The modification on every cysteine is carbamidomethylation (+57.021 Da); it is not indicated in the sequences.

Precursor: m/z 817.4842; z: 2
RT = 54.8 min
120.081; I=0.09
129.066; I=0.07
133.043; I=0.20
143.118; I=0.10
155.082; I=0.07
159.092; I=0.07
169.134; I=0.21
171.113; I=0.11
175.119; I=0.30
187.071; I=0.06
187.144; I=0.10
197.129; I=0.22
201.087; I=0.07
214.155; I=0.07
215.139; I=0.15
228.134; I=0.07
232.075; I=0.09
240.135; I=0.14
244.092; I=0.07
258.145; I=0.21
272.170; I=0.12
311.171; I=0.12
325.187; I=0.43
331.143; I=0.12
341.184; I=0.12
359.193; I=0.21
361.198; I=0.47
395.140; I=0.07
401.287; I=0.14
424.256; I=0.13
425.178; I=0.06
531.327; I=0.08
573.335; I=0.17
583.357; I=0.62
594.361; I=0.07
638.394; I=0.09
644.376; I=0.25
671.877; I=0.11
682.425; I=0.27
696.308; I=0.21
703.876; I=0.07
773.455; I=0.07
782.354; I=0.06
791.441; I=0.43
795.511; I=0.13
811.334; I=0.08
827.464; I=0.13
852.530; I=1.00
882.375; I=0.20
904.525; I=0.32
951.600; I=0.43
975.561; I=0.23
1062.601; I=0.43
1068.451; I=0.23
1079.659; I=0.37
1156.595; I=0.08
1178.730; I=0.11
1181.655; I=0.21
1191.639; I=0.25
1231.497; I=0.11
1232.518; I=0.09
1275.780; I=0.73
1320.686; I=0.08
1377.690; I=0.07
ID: SGLTPVQVGIVPLTPR
Match probability: 0.99
PTMs: none
Elemental formula: C74H128N20O21
Precursor mass error: -1.5 ppm
Share of listed intensity explained: 52%
Bond coverage: 11 of 15
Protein match: Protein kinase domain-containing protein (FRAAL6306, Q0RC98)
Order not fixed by the main ion series: S1-L3, P12-T14
Fragment annotation:
120.081; I=0.09 unassigned
129.066; I=0.07 unassigned
133.043; I=0.20 unassigned
143.118; I=0.10 unassigned
155.082; I=0.07 unassigned
159.092; I=0.07 unassigned
169.134; I=0.21 internal PV-CO
171.113; I=0.11 unassigned
175.119; I=0.30 y1
187.071; I=0.06 unassigned
187.144; I=0.10 internal LT-CO
197.129; I=0.22 internal PV
201.087; I=0.07 unassigned
214.155; I=0.07 unassigned
215.139; I=0.15 internal LT
228.134; I=0.07 internal VQ
232.075; I=0.09 unassigned
240.135; I=0.14 b3-H2O
244.092; I=0.07 unassigned
258.145; I=0.21 b3
272.170; I=0.12 y2
311.171; I=0.12 unassigned
325.187; I=0.43 internal PVQ
331.143; I=0.12 unassigned
341.184; I=0.12 b4-H2O
359.193; I=0.21 b4
361.198; I=0.47 unassigned
395.140; I=0.07 unassigned
401.287; I=0.14 unassigned
424.256; I=0.13 internal PVQV
425.178; I=0.06 unassigned
531.327; I=0.08 y10-H2O²⁺
573.335; I=0.17 unassigned
583.357; I=0.62 y5
594.361; I=0.07 internal PVQVGI
638.394; I=0.09 y12²⁺
644.376; I=0.25 unassigned
671.877; I=0.11 unassigned
682.425; I=0.27 y6
696.308; I=0.21 unassigned
703.876; I=0.07 unassigned
773.455; I=0.07 unassigned
782.354; I=0.06 unassigned
791.441; I=0.43 unassigned
795.511; I=0.13 y7
811.334; I=0.08 unassigned
827.464; I=0.13 unassigned
852.530; I=1.00 y8
882.375; I=0.20 unassigned
904.525; I=0.32 unassigned
951.600; I=0.43 y9
975.561; I=0.23 unassigned
1062.601; I=0.43 unassigned
1068.451; I=0.23 unassigned
1079.659; I=0.37 y10
1156.595; I=0.08 unassigned
1178.730; I=0.11 y11
1181.655; I=0.21 unassigned
1191.639; I=0.25 unassigned
1231.497; I=0.11 unassigned
1232.518; I=0.09 unassigned
1275.780; I=0.73 y12
1320.686; I=0.08 unassigned
1377.690; I=0.07 unassigned
Further peaks fit a co-eluting peptide: GLCAYWADGYDWR (2+, m/z 816.85): 171.113 b2, 331.143 b3, 361.198 y2, 696.308 y5, 811.334 y6, 882.375 y7, 1068.451 y8

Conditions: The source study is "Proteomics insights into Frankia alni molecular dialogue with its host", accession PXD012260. The analysed material came from Frankia alni ACN14a. Proteomic profiling of the nitrogen-fixing actinobacterium Frankia alni ACN14a to define proteins involved in its molecular dialogue with its actinorhizal plant host. The sample: strain: ACN14a. The protease here was trypsin. Note that the instrument was Q Exactive.